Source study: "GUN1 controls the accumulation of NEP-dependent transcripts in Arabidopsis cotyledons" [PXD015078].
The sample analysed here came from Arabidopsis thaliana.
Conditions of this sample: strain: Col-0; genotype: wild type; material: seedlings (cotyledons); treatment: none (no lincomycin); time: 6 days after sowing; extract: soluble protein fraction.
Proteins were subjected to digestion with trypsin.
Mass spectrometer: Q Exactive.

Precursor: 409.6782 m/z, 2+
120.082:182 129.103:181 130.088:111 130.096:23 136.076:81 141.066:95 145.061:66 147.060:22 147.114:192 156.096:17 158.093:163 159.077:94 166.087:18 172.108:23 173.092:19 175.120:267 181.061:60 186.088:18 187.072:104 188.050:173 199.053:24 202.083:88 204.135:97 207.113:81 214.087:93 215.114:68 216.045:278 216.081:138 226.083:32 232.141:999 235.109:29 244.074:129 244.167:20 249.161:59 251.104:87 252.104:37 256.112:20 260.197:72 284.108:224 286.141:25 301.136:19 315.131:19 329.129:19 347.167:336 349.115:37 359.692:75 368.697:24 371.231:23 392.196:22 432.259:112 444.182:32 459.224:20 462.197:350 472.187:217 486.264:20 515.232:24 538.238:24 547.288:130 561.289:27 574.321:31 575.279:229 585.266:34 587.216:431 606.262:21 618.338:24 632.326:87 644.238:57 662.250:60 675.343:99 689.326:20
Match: unidentified
Measured neutral mass: 817.342 Da